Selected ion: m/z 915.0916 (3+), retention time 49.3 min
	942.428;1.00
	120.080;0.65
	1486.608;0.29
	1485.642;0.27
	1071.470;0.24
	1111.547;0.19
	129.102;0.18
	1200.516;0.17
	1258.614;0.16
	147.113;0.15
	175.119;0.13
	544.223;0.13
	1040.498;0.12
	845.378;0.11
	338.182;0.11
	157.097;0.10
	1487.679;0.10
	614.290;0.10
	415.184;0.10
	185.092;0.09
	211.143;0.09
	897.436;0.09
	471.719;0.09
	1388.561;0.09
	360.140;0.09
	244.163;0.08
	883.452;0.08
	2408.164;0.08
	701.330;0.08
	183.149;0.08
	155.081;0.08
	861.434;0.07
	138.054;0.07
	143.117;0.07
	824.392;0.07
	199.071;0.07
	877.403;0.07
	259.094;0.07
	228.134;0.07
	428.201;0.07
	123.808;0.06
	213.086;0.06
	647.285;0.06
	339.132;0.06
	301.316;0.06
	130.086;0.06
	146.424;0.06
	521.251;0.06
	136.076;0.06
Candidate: GPPAAM(+15.99)VTGLEAFPSTEEPGSSFEYR - 0.90
Mods: oxidation on M6
Formula: C121H179N29O42S
Intensity explained: 63%
Bond coverage: 12 of 25
Precursor neutral mass: 2742.253 Da
Explained peaks:
* 120.080 = immonium F
* 136.076 = immonium Y
* 155.081 = b2
* 157.097 = int. PS-CO
* 175.119 = y1
* 185.092 = int. PS
* 259.094 = int. EE
* 338.182 = y2
* 360.140 = int. TEE
* 415.184 = int. PSTE
* 471.719 = y8 2+
* 544.223 = int. PSTEE
* 614.290 = y4
* 701.330 = y5
* 845.378 = y7
* 942.428 = y8
* 1040.498 = b11
* 1071.470 = y9
* 1111.547 = b12
* 1200.516 = y10
* 1258.614 = b13
* 1485.642 = y13

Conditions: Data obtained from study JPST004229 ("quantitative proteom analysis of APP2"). The analysed material came from Arabidopsis thaliana. For digestion, trypsin was used. MS instrument: Orbitrap Exploris 480 | fragmentation: HCD.